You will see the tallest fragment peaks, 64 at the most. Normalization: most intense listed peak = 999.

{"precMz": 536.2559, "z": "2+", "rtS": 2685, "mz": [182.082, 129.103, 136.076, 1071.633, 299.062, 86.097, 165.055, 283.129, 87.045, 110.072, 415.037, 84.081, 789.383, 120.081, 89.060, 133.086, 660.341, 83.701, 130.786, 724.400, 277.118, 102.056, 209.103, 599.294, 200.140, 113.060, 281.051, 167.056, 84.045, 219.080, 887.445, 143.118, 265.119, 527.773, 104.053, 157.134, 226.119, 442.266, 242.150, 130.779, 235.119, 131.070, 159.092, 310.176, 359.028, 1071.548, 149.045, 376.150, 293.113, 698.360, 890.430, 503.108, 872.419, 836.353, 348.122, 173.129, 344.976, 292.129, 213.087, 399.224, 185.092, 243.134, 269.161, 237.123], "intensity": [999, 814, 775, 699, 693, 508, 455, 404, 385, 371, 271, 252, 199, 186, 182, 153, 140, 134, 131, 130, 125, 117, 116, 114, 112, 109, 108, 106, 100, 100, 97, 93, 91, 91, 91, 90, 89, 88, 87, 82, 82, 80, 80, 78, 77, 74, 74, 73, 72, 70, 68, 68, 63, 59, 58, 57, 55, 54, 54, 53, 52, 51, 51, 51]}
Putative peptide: AKLESMETY, secure, 99%
Modifications: none | Monoisotopic mass: 1070.4954 Da | Explained intensity: 36% | Bond coverage: 5 of 8 | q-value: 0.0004 | Protein: Iron-responsive element-binding protein 2 (IREB2, P48200) | Organism: Homo sapiens | Order not fixed by the main ion series: A1-K2, L3-E4, S5-M6
Fragment ions:
* 182.082 = y1
* 136.076 = imm. Y
* 86.097 = imm. L/I
* 283.129 = y2
* 84.081 = imm. K-NH3
* 789.383 = b7
* 660.341 = b6
* 102.056 = imm. E
* 200.140 = b2
* 84.045 = imm. E-H2O
* 265.119 = y2-H2O
* 104.053 = imm. M
* 442.266 = b4
* 890.430 = b8
* 872.419 = b8-H2O
* 348.122 = internal ESM

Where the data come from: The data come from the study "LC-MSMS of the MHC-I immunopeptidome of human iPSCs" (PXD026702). The sample comes from Homo sapiens. Sample conditions: strain: Fibro-iPSC; material: cells; treatment: interferon gamma; dose: 40 ng/mL; time: 72 hours; extract: MHC class I immunoprecipitation (W6/32). The peptides were analyzed without enzymatic digestion. Data were collected on Q Exactive HF.